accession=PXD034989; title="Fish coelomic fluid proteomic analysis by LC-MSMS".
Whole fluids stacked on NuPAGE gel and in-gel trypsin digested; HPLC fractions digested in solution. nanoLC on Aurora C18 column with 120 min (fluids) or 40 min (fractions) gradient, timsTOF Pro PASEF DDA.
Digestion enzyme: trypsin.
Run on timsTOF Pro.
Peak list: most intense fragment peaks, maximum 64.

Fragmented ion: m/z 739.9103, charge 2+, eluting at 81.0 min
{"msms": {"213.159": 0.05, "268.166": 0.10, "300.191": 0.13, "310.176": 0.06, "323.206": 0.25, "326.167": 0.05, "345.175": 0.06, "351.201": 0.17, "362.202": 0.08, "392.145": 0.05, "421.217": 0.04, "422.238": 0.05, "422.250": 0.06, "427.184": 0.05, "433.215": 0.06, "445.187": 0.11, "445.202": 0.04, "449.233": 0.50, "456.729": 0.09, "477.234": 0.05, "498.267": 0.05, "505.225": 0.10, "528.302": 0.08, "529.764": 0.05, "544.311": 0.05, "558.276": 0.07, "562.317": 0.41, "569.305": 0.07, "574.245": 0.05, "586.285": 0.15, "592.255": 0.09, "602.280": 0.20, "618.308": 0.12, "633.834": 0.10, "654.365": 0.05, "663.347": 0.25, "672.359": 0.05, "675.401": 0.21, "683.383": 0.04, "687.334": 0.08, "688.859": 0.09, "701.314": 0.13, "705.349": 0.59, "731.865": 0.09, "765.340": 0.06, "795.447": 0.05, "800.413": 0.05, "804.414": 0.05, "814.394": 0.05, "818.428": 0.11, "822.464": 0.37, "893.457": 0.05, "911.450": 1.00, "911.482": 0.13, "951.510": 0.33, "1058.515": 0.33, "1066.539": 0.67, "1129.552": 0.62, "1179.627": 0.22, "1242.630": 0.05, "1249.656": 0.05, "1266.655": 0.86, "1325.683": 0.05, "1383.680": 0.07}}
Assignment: LVSLDEFLISTNK (prob. 0.99)
Mass error: +2.2 ppm
Matched intensity: 41%
Backbone bonds with an ion: 9 of 12
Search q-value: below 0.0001
Labelled peaks:
y11+: 1266.66
y9+: 1066.54
y4+: 449.23
y5+: 562.32
y7+: 822.46
y8+: 951.51
y10+: 1179.63
y6+: 675.40
b3+: 300.19
LDEF internal: 505.23
y11++: 633.83
b5+: 528.30
y3+: 362.20
y3-NH3+: 345.18
b7+: 804.41
y5-H2O+: 544.31
DEF internal: 392.15
b2+: 213.16